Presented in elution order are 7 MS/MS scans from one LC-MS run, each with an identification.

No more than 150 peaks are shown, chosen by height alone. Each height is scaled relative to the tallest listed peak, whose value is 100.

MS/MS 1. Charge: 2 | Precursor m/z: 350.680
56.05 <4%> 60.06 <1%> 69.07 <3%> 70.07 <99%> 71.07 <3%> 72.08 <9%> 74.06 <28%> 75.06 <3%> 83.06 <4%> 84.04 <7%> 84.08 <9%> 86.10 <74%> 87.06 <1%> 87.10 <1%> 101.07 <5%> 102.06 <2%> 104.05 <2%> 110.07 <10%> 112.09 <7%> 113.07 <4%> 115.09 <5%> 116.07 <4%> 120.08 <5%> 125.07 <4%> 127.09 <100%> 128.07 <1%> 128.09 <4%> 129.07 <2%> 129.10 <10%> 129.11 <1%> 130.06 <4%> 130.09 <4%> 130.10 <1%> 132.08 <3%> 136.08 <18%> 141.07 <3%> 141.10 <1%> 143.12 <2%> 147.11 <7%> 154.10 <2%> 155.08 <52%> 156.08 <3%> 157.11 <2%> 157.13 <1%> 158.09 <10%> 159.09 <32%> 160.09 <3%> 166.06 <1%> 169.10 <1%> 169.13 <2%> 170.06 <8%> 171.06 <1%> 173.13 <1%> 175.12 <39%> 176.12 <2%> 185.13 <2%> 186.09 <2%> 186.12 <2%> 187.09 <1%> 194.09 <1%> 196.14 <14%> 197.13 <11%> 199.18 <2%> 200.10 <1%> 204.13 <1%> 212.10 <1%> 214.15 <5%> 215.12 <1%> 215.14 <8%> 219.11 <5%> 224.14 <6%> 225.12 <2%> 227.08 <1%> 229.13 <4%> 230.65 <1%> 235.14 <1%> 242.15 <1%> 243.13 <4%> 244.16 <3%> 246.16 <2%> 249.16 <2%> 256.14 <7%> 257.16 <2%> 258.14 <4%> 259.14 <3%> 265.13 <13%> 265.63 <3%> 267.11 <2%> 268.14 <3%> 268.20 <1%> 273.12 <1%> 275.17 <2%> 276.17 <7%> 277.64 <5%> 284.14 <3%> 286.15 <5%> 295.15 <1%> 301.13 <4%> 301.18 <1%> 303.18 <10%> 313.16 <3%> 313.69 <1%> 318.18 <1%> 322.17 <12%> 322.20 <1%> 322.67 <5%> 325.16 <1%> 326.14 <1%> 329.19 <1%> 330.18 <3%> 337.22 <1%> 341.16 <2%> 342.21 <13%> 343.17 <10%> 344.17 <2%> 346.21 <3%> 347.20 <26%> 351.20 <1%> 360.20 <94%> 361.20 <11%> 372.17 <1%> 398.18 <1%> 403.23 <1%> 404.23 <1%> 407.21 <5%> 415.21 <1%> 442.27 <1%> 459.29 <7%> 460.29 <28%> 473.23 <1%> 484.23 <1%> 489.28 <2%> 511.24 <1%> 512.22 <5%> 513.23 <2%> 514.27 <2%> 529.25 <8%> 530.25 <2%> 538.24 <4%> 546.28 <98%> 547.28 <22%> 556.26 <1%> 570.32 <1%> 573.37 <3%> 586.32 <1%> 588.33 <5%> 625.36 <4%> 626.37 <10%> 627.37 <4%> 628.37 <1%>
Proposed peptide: GPWGGAR (confidence 99%)
Protein: Alanine--glyoxylate aminotransferase 2, mitochondrial (MEDL_64462, A0A8S3VH07)
Protein's organism: Mytilus edulis
Identified fragments: 70.07 Imm-P, 71.07 Imm-P 13C, 101.07 int. GA-CO, 112.09 Imm-R-NH3, 127.09 a(2), 128.09 a(2) 13C, 129.07 int. GA, 129.11 Imm-R, 155.08 b(2), 156.08 b(2) 13C, 157.11 y(1)-H2O, 158.09 y(1)-NH3, 159.09 Imm-W, 160.09 Imm-W 13C, 175.12 y(1), 176.12 y(1) 13C, 186.09 int. GGA, 229.13 y(2)-NH3, 246.16 y(2), 256.14 int. PW-CO, 265.13 y(5)-NH3 2+, 265.63 y(5)-NH3 2+ 13C, 284.14 int. PW, 286.15 y(3)-NH3, 301.13 int. WGG, 303.18 y(3), 313.16 a(3), 322.17 y(6) 2+, 322.67 y(6) 2+ 13C, 341.16 b(3), 343.17 y(4)-NH3, 344.17 y(4)-NH3 13C, 360.20 y(4), 361.20 y(4) 13C, 372.17 int. WGGA, 398.18 b(4), 529.25 y(5)-NH3, 530.25 y(5)-NH3 13C, 546.28 y(5), 547.28 y(5) 13C

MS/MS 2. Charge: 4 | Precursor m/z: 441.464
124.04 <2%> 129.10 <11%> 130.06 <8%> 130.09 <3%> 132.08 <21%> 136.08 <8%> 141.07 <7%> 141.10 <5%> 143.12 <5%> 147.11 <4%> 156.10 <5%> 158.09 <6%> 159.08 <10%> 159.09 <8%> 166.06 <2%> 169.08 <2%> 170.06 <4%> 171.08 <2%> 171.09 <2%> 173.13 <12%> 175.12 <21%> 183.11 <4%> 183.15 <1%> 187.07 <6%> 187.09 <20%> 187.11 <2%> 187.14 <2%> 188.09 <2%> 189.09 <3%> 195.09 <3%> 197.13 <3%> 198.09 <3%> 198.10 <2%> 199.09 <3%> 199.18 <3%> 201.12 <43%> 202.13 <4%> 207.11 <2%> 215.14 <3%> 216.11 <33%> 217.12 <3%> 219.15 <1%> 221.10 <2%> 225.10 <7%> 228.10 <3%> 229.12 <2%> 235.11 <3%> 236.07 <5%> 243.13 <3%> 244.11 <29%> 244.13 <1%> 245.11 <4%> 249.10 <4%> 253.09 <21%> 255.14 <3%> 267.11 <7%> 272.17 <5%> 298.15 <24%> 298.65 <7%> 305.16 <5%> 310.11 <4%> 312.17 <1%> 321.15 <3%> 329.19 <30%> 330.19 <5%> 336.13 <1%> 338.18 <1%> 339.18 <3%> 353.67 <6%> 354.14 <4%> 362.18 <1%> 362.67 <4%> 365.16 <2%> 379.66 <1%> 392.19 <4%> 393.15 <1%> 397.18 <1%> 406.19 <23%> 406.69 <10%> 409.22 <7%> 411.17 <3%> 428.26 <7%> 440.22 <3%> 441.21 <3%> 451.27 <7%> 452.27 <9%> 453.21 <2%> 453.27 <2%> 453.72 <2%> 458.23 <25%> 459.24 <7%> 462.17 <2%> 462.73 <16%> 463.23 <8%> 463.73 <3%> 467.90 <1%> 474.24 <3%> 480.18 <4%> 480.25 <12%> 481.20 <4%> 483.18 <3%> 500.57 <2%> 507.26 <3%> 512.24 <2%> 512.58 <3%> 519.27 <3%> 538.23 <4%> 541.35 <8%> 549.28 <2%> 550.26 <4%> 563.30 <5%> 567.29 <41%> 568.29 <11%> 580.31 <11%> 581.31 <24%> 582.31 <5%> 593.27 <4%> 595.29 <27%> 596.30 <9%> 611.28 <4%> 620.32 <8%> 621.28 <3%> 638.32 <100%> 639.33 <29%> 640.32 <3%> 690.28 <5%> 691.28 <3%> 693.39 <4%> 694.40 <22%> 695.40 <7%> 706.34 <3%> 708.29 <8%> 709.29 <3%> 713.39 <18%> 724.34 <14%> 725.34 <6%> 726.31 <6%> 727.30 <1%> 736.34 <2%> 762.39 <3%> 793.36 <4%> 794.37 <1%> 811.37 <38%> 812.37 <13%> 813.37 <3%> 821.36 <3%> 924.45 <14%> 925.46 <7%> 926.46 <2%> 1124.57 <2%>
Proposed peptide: DIDHGTSILSEHEGPR (confidence 99%)
Identified fragments: 158.09 y(1)-NH3, 175.12 y(1), 201.12 a(2), 202.13 a(2) 13C, 229.12 b(2), 255.14 y(2)-NH3, 272.17 y(2), 298.15 y(5) 2+, 298.65 y(5) 2+ 13C, 310.11 int. DHG, 312.17 y(3)-NH3, 329.19 y(3), 330.19 y(3) 13C, 336.13 int. SEH-H2O, 353.67 y(6)-H2O 2+, 354.14 int. SEH, 362.67 y(6) 2+, 397.18 y(7)-H2O 2+, 406.19 y(7) 2+, 406.69 y(7) 2+ 13C, 440.22 y(4)-H2O, 453.72 y(8)-H2O 2+, 458.23 y(4), 459.24 y(4) 13C, 462.73 y(8) 2+, 463.23 y(8) 2+ 13C, 463.73 y(8) 2+ 13C2, 481.20 b(4), 483.18 int. SEHE, 512.24 y(14) 3+, 512.58 y(14) 3+ 13C, 519.27 y(9) 2+, 538.23 b(5), 595.29 y(5), 596.30 y(5) 13C, 708.29 b(7)-H2O, 709.29 b(7)-H2O 13C, 724.34 y(6), 725.34 y(6) 13C, 726.31 b(7), 727.30 b(7) 13C, 793.36 y(7)-H2O, 794.37 y(7)-H2O 13C, 811.37 y(7), 812.37 y(7) 13C, 813.37 y(7) 13C2, 924.45 y(8), 925.46 y(8) 13C, 926.46 y(8) 13C2, 1124.57 y(10)

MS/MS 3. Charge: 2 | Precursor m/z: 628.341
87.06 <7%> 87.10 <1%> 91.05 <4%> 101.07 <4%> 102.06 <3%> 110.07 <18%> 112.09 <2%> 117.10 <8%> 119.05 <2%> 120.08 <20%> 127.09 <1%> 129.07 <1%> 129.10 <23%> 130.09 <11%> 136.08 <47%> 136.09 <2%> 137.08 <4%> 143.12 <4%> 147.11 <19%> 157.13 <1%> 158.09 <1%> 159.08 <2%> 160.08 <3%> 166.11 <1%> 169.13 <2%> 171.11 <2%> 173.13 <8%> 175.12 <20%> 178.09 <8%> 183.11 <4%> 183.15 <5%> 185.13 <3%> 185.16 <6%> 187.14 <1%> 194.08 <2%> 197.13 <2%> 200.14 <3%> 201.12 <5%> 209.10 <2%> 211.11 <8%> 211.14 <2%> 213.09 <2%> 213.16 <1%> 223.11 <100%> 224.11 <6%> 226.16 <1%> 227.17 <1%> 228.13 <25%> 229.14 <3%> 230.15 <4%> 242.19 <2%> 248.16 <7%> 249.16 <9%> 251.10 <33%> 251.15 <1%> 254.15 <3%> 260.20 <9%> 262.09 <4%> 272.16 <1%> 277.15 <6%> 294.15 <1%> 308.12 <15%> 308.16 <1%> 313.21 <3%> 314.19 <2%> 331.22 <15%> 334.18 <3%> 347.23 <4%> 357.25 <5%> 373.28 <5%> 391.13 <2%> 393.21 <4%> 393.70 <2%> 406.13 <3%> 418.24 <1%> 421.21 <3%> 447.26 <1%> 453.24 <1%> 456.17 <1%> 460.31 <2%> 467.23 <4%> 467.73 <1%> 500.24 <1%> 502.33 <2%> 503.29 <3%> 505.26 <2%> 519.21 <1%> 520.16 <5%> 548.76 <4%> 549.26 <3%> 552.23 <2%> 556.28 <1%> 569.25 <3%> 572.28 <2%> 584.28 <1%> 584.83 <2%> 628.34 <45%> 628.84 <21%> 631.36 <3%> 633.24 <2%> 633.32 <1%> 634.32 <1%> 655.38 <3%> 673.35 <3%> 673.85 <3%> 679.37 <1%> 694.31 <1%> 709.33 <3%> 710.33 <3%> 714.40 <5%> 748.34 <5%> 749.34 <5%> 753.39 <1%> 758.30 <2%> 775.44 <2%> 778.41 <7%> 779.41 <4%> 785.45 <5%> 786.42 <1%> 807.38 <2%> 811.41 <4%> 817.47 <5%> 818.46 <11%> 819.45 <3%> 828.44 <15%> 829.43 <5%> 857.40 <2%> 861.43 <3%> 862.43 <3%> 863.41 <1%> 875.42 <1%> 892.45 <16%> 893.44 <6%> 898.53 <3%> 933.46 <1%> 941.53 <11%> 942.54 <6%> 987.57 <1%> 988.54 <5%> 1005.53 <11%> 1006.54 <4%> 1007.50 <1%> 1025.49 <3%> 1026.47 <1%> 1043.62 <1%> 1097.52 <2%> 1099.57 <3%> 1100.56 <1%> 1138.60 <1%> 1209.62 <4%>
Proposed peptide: SYGIYIIDRR (confidence 95%)
Protein: Glycogen [starch] synthase (MEDL_19582, A0A8S3RBC4)
Protein's organism: Mytilus edulis
Identified fragments: 112.09 Imm-R-NH3, 136.08 Imm-Y, 137.08 Imm-Y 13C, 158.09 y(1)-NH3, 175.12 y(1), 223.11 a(2), 224.11 a(2) 13C, 251.10 b(2), 308.12 b(3), 313.21 y(2)-H2O, 314.19 y(2)-NH3, 331.22 y(2), 334.18 int. YGI, 393.21 a(4), 418.24 y(6) 2+, 421.21 b(4), 447.26 int. GIYI, 503.29 y(8) 2+, 556.28 a(5), 584.28 b(5), 584.83 y(9) 2+, 628.34 prec 2+, 628.84 prec 2+ 13C, 655.38 y(5)-NH3, 817.47 y(6)-H2O, 818.46 y(6)-NH3, 987.57 y(8)-H2O

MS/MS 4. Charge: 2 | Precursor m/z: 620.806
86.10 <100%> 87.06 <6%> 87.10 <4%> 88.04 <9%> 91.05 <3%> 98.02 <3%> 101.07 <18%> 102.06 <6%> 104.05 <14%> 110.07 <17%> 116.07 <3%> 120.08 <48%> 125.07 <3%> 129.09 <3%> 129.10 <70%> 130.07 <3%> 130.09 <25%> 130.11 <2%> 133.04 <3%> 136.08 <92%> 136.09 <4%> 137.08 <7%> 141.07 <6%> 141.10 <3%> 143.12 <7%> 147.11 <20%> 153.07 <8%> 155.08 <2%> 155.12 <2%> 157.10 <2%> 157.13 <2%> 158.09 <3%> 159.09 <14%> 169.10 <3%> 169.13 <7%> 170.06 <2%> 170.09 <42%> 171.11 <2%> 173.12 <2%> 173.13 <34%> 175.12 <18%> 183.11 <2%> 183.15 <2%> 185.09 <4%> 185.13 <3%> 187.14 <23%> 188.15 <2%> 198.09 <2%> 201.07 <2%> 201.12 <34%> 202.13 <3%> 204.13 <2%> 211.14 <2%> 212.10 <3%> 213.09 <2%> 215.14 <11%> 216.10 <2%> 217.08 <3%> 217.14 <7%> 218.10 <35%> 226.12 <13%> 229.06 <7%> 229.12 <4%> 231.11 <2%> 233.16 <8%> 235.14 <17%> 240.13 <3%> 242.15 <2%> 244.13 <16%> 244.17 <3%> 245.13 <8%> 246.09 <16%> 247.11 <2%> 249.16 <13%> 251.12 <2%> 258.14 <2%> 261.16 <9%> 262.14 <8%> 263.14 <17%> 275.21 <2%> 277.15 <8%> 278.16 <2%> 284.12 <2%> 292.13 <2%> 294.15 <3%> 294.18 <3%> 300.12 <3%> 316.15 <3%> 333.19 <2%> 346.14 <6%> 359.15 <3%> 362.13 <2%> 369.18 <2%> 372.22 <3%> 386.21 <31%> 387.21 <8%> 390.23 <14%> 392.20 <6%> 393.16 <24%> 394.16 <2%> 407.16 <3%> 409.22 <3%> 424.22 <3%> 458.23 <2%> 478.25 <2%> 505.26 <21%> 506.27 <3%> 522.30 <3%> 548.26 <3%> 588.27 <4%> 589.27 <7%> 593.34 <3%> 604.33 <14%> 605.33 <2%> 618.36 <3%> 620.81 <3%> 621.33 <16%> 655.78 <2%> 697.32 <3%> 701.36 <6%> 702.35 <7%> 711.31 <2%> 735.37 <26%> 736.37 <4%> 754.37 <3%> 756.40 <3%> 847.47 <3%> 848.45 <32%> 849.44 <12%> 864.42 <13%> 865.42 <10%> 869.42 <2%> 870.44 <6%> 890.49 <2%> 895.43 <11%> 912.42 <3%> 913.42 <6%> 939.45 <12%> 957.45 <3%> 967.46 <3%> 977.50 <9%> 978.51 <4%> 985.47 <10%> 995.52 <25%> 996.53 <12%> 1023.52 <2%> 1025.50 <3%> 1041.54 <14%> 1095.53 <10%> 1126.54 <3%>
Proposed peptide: NMFLMVDKDK (confidence 99%)
Protein: NAD(P)H oxidase (H2O2-forming) (MEDL_7909, A0A8S3QDP3)
Protein's organism: Mytilus edulis
Identified fragments: 86.10 Imm-L/I, 87.06 a(1), 87.10 Imm-L/I 13C, 88.04 Imm-D, 104.05 Imm-M, 120.08 Imm-F, 129.10 y(1)-H2O, 130.09 y(1)-NH3, 130.11 y(1)-H2O 13C, 147.11 y(1), 218.10 a(2), 229.06 b(2)-NH3, 244.13 y(2)-H2O, 246.09 b(2), 262.14 y(2), 346.14 int. MVD, 359.15 int. DKD, 372.22 y(3)-H2O, 390.23 y(3), 392.20 int. MFL, 393.16 b(3), 394.16 b(3) 13C, 458.23 int. VDKD, 505.26 y(4), 604.33 y(5), 605.33 y(5) 13C, 735.37 y(6), 736.37 y(6) 13C, 848.45 y(7), 995.52 y(8), 996.53 y(8) 13C

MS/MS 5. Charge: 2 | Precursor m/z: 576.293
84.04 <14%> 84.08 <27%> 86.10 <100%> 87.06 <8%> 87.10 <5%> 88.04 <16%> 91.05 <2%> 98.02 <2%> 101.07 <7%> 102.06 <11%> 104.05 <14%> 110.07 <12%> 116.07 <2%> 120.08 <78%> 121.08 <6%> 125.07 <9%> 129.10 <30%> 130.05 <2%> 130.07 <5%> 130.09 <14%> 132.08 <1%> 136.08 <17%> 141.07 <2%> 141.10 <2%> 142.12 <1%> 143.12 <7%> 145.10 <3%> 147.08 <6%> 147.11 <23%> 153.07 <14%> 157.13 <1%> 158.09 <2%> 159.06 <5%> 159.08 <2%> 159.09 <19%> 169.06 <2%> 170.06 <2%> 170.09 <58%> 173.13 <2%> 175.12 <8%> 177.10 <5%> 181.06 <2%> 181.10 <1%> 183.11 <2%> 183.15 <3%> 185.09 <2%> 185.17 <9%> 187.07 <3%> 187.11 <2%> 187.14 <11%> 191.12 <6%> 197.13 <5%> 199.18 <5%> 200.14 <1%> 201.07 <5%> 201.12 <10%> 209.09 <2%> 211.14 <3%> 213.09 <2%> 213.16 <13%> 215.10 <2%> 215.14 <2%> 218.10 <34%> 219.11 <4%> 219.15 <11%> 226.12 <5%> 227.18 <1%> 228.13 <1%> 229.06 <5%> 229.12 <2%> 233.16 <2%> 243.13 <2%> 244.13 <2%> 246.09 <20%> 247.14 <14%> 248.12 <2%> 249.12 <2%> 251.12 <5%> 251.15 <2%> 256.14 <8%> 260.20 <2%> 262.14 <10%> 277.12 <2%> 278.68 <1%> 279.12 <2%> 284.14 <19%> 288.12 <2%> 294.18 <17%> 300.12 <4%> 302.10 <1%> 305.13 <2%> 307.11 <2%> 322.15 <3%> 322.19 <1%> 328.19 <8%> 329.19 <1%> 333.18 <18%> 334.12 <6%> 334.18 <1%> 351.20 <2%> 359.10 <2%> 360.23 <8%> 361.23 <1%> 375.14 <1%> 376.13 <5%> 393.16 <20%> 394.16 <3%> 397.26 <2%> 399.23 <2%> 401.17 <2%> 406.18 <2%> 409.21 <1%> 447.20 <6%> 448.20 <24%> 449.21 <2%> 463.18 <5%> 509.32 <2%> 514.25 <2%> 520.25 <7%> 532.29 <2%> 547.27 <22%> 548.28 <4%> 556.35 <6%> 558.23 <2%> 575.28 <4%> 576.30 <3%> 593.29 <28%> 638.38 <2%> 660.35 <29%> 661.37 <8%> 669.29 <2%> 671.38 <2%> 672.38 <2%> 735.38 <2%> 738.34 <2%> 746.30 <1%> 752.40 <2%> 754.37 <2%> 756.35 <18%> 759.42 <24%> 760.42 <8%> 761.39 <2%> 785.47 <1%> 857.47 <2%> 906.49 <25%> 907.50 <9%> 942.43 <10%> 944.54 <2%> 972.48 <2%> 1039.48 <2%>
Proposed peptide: NMFVLVDADK (confidence 99%)
Protein: DUOX (MEDL_49121, A0A8S3TS27)
Protein's organism: Mytilus edulis
Identified fragments: 84.08 Imm-K-NH3, 86.10 Imm-L/I, 87.06 a(1), 87.10 Imm-L/I 13C, 88.04 Imm-D, 104.05 Imm-M, 120.08 Imm-F, 121.08 Imm-F 13C, 129.10 y(1)-H2O, 130.09 y(1)-NH3, 147.11 y(1), 159.08 int. DA-CO, 185.17 int. VL-CO, 187.07 int. DA, 187.11 int. VD-CO, 213.16 int. VL, 215.10 int. VD, 218.10 a(2), 219.15 int. FV-CO, 229.06 b(2)-NH3, 244.13 y(2)-H2O, 246.09 b(2), 247.14 int. FV, 251.12 int. MF-CO, 262.14 y(2), 279.12 int. MF, 302.10 int. DAD, 328.19 int. LVD, 333.18 y(3), 334.18 y(3) 13C, 360.23 int. FVL, 361.23 int. FVL 13C, 375.14 b(3)-H2O, 376.13 b(3)-NH3, 393.16 b(3), 394.16 b(3) 13C, 401.17 int. VDAD, 448.20 y(4), 449.21 y(4) 13C, 547.27 y(5), 548.28 y(5) 13C, 660.35 y(6), 759.42 y(7), 760.42 y(7) 13C, 906.49 y(8), 907.50 y(8) 13C

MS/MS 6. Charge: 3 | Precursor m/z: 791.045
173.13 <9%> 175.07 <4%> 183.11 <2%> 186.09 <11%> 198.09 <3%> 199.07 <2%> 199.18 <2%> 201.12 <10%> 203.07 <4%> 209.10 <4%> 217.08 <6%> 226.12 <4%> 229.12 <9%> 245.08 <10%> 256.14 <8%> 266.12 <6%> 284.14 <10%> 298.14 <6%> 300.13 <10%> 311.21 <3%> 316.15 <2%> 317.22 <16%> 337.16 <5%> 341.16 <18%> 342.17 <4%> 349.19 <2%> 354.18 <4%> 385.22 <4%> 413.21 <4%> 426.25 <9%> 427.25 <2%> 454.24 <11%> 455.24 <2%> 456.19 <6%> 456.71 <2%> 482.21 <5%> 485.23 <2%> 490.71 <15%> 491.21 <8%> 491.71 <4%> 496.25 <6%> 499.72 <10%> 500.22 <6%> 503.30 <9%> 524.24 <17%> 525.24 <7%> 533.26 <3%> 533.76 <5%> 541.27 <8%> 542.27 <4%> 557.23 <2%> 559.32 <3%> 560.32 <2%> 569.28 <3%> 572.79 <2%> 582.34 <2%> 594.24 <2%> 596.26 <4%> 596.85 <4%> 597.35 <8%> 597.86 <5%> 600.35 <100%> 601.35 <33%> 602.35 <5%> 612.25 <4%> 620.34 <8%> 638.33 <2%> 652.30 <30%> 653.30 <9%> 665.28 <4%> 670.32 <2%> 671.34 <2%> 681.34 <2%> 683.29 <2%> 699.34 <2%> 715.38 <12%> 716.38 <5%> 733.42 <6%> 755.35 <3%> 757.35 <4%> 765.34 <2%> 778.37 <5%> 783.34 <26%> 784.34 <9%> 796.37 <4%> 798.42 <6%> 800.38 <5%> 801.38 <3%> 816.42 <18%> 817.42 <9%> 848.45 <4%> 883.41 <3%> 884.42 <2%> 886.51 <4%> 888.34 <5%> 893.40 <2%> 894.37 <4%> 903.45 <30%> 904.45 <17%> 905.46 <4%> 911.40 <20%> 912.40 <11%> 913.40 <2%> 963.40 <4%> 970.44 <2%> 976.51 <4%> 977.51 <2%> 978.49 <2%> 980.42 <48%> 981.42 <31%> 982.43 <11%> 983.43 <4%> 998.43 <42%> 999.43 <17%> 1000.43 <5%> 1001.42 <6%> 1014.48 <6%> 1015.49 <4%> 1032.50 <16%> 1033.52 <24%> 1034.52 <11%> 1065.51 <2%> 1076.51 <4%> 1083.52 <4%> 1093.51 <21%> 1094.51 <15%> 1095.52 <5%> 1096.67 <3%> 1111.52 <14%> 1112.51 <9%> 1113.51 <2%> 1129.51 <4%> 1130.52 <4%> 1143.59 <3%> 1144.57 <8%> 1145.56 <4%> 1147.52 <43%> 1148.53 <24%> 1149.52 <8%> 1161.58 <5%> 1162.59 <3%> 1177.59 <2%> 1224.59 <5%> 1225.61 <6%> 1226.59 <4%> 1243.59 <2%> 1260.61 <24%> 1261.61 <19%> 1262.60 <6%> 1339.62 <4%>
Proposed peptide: DSIAHQMQSILDESTDPWGIK (confidence 99%)
Protein: STOM (MEDL_37492, A0A8S3T114)
Protein's organism: Mytilus edulis
Identified fragments: 173.13 int. SI-CO, 175.07 a(2), 183.11 int. SI-H2O, 199.07 int. ES-H2O, 201.12 int. SI, 203.07 b(2), 209.10 int. AH, 217.08 int. ES, 229.12 int. LD, 245.08 int. DE, 256.14 int. PW-CO, 266.12 int. HQ, 284.14 int. PW, 298.14 b(3)-H2O, 316.15 b(3), 317.22 y(3), 337.16 int. AHQ, 341.16 int. PWG, 342.17 int. PWG 13C, 349.19 y(6)-H2O 2+, 454.24 int. PWGI, 455.24 int. PWGI 13C, 490.71 b(9)-H2O 2+, 491.21 b(9)-H2O 2+ 13C, 491.71 b(9)-H2O 2+ 13C2, 496.25 a(5), 499.72 b(9) 2+, 500.22 b(9) 2+ 13C, 503.30 y(4), 524.24 b(5), 600.35 y(5), 601.35 y(5) 13C, 602.35 y(5) 13C2, 652.30 b(6), 653.30 b(6) 13C, 670.32 b(12) 2+, 715.38 y(6), 716.38 y(6) 13C, 783.34 b(7), 784.34 b(7) 13C, 798.42 y(7)-H2O, 816.42 y(7), 817.42 y(7) 13C, 894.37 b(8)-NH3, 903.45 y(8), 904.45 y(8) 13C, 905.46 y(8) 13C2, 911.40 b(8), 912.40 b(8) 13C, 913.40 b(8) 13C2, 970.44 a(9), 980.42 b(9)-H2O, 981.42 b(9)-H2O 13C, 982.43 b(9)-H2O 13C2, 983.43 b(9)-H2O 13C3, 998.43 b(9), 999.43 b(9) 13C, 1000.43 b(9) 13C2, 1014.48 y(9)-H2O, 1015.49 y(9)-H2O 13C, 1032.50 y(9), 1083.52 a(10), 1093.51 b(10)-H2O, 1094.51 b(10)-H2O 13C, 1111.52 b(10), 1129.51 y(10)-H2O, 1147.52 y(10), 1148.53 y(10) 13C, 1149.52 y(10) 13C2, 1224.59 b(11), 1243.59 y(11)-NH3, 1260.61 y(11), 1261.61 y(11) 13C, 1339.62 b(12)

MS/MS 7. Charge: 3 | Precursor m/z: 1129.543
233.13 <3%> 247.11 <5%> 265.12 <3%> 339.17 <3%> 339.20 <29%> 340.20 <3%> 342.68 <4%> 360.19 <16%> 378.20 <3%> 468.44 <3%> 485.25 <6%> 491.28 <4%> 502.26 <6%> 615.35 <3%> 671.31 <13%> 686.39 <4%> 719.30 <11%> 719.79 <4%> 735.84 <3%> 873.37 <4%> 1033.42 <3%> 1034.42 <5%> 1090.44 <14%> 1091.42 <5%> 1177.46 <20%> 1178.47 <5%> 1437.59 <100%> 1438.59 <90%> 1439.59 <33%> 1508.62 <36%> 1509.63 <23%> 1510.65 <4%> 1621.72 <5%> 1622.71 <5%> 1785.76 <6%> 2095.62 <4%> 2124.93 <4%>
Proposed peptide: YTIIVSATASDAAPLQYLAPYSGC[Carbamidomethyl]AMGEYFR (confidence 90%)
Identified fragments: 247.11 b(2)-H2O, 265.12 b(2), 339.20 int. PLQ, 340.20 int. PLQ 13C, 360.19 b(3)-H2O, 378.20 b(3), 485.25 y(3), 491.28 b(4), 502.26 int. PLQY, 615.35 int. PLQYL, 671.31 y(5), 719.30 y(12) 2+, 719.79 y(12) 2+ 13C, 1033.42 y(8), 1090.44 y(9), 1177.46 y(10), 1178.47 y(10) 13C, 1437.59 y(12), 1438.59 y(12) 13C, 1439.59 y(12) 13C2, 1508.62 y(13), 1509.63 y(13) 13C, 1621.72 y(14)

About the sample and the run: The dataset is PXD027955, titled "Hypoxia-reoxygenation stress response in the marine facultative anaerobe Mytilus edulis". Origin (species): Mytilus edulis. Recorded for this sample: material: digestive gland mitochondria; extract: phosphoprotein enrichment; treatment: hypoxia-reoxygenation (10 min anoxia, 15 min reoxygenation). enzyme=trypsin. Spectrometer: Q Exactive.